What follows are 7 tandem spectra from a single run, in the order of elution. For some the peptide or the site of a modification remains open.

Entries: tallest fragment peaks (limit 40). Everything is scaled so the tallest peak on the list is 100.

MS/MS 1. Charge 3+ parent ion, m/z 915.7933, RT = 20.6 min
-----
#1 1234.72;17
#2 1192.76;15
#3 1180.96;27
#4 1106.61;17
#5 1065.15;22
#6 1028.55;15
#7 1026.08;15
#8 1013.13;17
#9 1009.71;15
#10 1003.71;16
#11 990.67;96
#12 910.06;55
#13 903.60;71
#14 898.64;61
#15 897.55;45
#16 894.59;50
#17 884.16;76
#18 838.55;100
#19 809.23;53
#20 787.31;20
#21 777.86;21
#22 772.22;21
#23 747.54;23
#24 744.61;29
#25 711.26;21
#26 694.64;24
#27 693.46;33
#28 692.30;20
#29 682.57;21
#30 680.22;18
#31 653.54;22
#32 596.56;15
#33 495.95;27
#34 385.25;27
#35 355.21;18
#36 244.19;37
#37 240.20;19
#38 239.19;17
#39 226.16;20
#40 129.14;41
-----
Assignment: KQKPQEVPQENGM(+15.99)EDPSISFSKPK via the M+1 peak
Certainty: highly likely, 90%
Explained intensity: 40%
Cleavages seen: 8 of 23
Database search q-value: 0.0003
Protein's organism: Homo sapiens
Order not shown by the fragments: K1-K3, P4-E6, P8-E10, N11-M13, E14-D15, P16-I18, S19-K22, P23-K24
Identified fragments: 244.19 [y2]; 693.46 [y6]; 990.67 [y9]; 495.95 [y9 2+]; 1234.72 [y11]; 1003.71 [y18 2+]; 1180.96 [y21 2+]; 385.25 [b3]; 838.55 [b7]; 1192.76 [b10]; 226.16 [y2-H2O]; 239.19 [b2-H2O]; 240.20 [b2-NH3]; 129.14 [y1-H2O or b2 2+]; 682.57 [b12 2+ or y12-H2O 2+]

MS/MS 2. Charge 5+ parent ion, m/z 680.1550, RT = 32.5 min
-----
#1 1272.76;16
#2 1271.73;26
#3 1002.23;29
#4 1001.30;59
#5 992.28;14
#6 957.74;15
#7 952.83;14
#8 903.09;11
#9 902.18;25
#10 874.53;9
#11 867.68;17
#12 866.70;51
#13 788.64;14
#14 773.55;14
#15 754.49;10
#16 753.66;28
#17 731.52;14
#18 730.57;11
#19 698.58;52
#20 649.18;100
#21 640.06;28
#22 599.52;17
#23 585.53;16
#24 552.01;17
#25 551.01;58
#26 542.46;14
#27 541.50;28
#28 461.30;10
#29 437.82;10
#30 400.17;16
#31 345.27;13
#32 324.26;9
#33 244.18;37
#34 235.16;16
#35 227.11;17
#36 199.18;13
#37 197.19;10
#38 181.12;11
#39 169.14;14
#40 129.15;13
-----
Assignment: TNRSSVKTPEPVVPTAPEPHPTTSTDQPVTPK via the M+1 peak
Certainty: highly likely, 90%
Explained intensity: 67%
Cleavages seen: 13 of 31
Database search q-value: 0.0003
Protein's organism: Homo sapiens
Order not shown by the fragments: T1-K7, P9-E10, P14-T15, P17-E18, P19-H20, P21-Q27, P28-V29, P31-K32
Identified fragments: 244.18 [y2]; 345.27 [y3]; 541.50 [y5]; 1271.73 [y12]; 753.66 [y14 2+]; 866.70 [y16 2+]; 902.18 [y17 2+]; 1001.30 [y19 2+]; 773.55 [b7]; 874.53 [b8]; 437.82 [b8 2+]; 551.01 [b10 2+]; 599.52 [b11 2+]; 649.18 [b12 2+]; 698.58 [b13 2+]; 129.15 [y1-H2O]; 992.28 [y19-H2O 2+]; 199.18 [b2-NH3]; 952.83 [y18 2+ or b27 3+]; 1272.76 [y12 M+1]

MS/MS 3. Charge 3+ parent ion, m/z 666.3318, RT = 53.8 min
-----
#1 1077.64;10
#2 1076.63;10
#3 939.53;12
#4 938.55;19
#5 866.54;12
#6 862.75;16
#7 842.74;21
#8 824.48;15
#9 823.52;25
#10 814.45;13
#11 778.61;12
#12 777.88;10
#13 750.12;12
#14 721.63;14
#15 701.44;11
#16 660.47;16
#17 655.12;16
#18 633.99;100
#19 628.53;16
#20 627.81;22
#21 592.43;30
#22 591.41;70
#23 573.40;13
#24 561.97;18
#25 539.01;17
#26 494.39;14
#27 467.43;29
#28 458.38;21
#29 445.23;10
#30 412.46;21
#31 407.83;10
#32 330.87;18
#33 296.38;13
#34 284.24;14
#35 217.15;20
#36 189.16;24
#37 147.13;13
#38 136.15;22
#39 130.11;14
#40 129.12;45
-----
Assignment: SEKLKDLFDYS(+79.97)PPLHK
Certainty: almost certain, 99%
Explained intensity: 70%
Cleavages seen: 9 of 15
Protein's organism: Homo sapiens
Order not shown by the fragments: S1-E2, K3-L4, K5-D6, F8-D9, Y10-S11, P13-L14
Identified fragments: 147.13 [y1]; 284.24 [y2]; 494.39 [y4]; 591.41 [y5]; 296.38 [y5 2+]; 217.15 [b2]; 458.38 [b4]; 701.44 [b6]; 814.45 [b7]; 407.83 [b7 2+]; 1076.63 [b9]; 539.01 [b9 2+]; 129.12 [y1-H2O]; 573.40 [y5-H2O]; 330.87 [y6-H3PO4 2+]; 823.52 [y7-H3PO4]; 412.46 [y7-H3PO4 2+]; 938.55 [y8-H3PO4]; 721.63 [y12-H3PO4 2+]; 655.12 [b11-H3PO4 2+]; 189.16 [a2]; 633.99 [precursor-H3PO4 3+]; 136.15 [immonium Y]; 824.48 [y7-H3PO4 M+1]; 939.53 [y8-H3PO4 M+1]

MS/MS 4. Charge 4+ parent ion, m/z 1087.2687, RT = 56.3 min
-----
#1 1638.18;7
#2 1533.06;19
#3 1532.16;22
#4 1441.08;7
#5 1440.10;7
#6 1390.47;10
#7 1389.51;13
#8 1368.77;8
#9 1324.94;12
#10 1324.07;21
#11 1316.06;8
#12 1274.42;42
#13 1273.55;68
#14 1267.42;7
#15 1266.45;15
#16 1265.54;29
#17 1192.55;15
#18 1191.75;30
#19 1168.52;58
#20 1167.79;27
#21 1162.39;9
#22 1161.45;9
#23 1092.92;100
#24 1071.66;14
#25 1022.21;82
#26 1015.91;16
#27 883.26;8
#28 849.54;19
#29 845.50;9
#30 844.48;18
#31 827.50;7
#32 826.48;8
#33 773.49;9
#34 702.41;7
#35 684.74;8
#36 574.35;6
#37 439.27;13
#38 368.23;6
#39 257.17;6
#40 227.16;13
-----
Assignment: STEQQQAAPEPDPSTM(+15.99)TPQEQQQYWYRQHLLSLQQR via the M+2 peak
Certainty: about even, 40%
Lower-ranked matches: STEQQQAAPEPDPSTM(+15.99)TPQEQQQ(+0.98)YWYRQHLLSLQQR via the M+1 peak - less likely, 5%; STEQQQAAPEPDPSTM(+15.99)TPQEQQQYWYRQ(+0.98)HLLSLQQR via the M+1 peak - less likely, 5%; STEQQQAAPEPDPSTM(+15.99)TPQ(+0.98)EQQQYWYRQHLLSLQQR via the M+1 peak - less likely, 5%
Either deamidation, or the instrument picked a heavier isotope.
Identified fragments under the best match: 1316.06 [y20 2+]; 1389.51 [y21 2+]; 1440.10 [y22 2+]; 1532.16 [y24 2+]; 1638.18 [y26 2+]; 574.35 [b5]; 702.41 [b6]; 773.49 [b7]; 844.48 [b8]; 826.48 [b8-H2O]; 1167.79 [y28 3+ or b11]; 1265.54 [b12-NH3 or y19 2+]; 845.50 [b8 M+1]

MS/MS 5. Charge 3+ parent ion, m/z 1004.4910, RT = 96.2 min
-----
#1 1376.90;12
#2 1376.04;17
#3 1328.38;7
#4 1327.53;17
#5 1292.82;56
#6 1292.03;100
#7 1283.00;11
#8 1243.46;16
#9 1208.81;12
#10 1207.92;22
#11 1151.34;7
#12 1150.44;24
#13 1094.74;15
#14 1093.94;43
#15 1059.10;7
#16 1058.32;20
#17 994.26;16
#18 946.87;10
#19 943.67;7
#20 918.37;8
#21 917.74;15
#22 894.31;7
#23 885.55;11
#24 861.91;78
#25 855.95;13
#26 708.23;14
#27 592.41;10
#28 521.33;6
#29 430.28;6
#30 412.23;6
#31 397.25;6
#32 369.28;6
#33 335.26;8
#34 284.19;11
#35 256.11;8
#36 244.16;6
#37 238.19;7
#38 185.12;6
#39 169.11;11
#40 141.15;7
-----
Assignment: SSSPAPADIAQTVQEDLRTFSW(+31.99)ASVTSK
Certainty: more likely than not, 80%
Identified fragments: 335.26 [y3]; 521.33 [y5]; 592.41 [y6]; 708.23 [y12 2+]; 894.31 [y15 2+]; 943.67 [y16 2+]; 994.26 [y17 2+]; 1093.94 [y19 2+]; 1150.44 [y20 2+]; 1207.92 [y21 2+]; 1243.46 [y22 2+]; 1292.03 [y23 2+]; 861.91 [y23 3+]; 1327.53 [y24 2+]; 1376.04 [y25 2+]; 917.74 [y25 3+]; 946.87 [y26 3+]; 430.28 [b5]; 855.95 [b17 2+]; 244.16 [b3-H2O]; 412.23 [b5-H2O]; 1058.32 [y18 2+ or b20 2+]; 1283.00 [y23-H2O 2+ or y23-NH3 2+]

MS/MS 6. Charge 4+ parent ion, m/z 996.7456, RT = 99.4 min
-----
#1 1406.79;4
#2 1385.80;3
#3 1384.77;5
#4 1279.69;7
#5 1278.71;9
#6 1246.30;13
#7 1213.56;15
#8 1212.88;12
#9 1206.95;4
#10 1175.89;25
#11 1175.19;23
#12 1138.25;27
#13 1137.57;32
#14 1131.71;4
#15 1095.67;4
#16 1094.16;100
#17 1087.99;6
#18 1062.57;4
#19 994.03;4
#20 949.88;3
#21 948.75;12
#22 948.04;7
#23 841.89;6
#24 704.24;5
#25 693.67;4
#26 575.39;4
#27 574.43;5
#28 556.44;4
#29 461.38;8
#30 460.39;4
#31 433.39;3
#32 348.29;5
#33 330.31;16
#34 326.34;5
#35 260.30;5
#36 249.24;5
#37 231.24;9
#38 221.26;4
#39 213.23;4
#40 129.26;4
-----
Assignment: FTVLLMPN(+0.98)GPMRITSGPFEPDLYKSEMEVQDAELK
Certainty: less likely, 35%
Lower-ranked matches: FTVLLMPNGPMRITSGPFEPDLYKSEMEVQDAELK via the M+1 peak - less likely, 35%
Either deamidation, or the instrument picked a heavier isotope.
Identified fragments under the best match: 260.30 [y2]; 460.39 [y4]; 1062.57 [y9]; 1278.71 [y11]; 1406.79 [y12]; 948.04 [y16 2+]; 1246.30 [y33 3+]; 249.24 [b2]; 348.29 [b3]; 461.38 [b4]; 574.43 [b5]; 1094.16 [b20 2+]; 1175.89 [b31 3+]; 129.26 [y1-H2O]; 330.31 [b3-H2O]; 556.44 [b5-H2O]; 221.26 [a2]; 433.39 [a4]; 1137.57 [b30 3+ or y30 3+]; 1279.69 [y11 M+1]

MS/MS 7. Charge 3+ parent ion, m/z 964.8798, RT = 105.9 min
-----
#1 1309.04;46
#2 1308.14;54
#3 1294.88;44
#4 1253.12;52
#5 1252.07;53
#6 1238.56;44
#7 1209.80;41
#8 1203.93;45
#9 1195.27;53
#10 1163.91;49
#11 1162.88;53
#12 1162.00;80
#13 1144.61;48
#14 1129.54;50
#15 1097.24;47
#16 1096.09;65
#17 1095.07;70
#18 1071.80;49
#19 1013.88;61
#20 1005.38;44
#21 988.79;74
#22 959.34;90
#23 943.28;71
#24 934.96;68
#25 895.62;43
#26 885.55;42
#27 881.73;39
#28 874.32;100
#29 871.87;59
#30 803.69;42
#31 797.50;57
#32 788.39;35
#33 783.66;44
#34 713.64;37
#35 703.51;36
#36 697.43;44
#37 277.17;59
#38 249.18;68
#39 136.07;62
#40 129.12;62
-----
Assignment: unassigned

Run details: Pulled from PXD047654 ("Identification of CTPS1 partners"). Sample source (organism): Homo sapiens. GFP-Trap agarose pull-down from NP-40 lysates, on-bead trypsin/LysC digestion, C18 StageTip desalting; nanoLC C18 (50 cm) 100 min gradient, Orbitrap Fusion, HCD with ion trap MS2, Sequest HT search. Sample details: strain: HEK293T; material: cells; extract: GFP-Trap immunoprecipitate, on-bead tryptic digest. The proteins had been digested by trypsin. Acquisition details: instrument Orbitrap Fusion, fragmentation HCD. Low-resolution MS/MS; allow 0.5 m/z on fragment masses.